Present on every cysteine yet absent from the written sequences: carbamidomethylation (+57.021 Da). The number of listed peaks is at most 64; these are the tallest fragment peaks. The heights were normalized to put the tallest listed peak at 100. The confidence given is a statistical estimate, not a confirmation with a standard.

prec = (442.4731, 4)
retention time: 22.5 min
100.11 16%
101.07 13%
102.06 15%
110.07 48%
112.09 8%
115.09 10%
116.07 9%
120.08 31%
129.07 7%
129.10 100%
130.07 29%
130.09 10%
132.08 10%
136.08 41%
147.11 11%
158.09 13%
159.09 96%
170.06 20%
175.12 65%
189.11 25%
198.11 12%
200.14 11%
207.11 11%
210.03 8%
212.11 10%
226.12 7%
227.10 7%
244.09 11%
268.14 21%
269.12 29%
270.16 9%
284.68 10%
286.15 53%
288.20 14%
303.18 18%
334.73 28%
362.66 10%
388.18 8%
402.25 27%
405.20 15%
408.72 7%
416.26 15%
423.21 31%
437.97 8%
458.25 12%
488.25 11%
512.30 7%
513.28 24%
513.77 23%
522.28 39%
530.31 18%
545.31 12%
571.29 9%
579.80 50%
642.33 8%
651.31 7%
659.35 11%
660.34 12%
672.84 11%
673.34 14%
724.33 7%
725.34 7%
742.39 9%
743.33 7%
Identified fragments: {"imm(Q)": 101.07, "a1": 102.06, "imm(H)": 110.07, "imm(R-17)": 112.09, "y1-17": 158.09, "imm(W)": 159.09, "y1": 175.12, "b3(2+)": 212.11, "internal DQ": 244.09, "b2-18": 268.14, "b2-17": 269.12, "b2": 286.15, "y2": 303.18, "b5(2+)": 362.66, "b3-18": 405.20, "y6(2+)": 408.72, "y3": 416.26, "b3": 423.21, "parent-18(4+)": 437.97, "y7(2+)": 458.25, "y8-18(2+)": 513.28, "y8-17(2+)": 513.77, "y8(2+)": 522.28, "y4": 545.31, "y9-17(2+)": 571.29, "y9(2+)": 579.80, "y5-18": 642.33, "y10(2+)": 672.84, "y10(2+) 13C": 673.34, "b5": 724.33}
Putative IDs: {"ERHWDQVRDEIQR": 0.99}
Modified residues: none
Chemical formula: C74H115N27O24
Calculated mass: 1765.8608 Da
Mass error: +1.4 ppm
Bond coverage: 10 of 12
Source protein: Dynein axonemal heavy chain 2 (DNAH2, Q9P225)
Protein positions: 1313-1325
Precursor neutral mass: 1765.863 Da

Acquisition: Species of origin: Homo sapiens. Recorded for this sample: material: ejaculated spermatozoa. Proteins were digested with trypsin. Peptides were fragmented with HCD.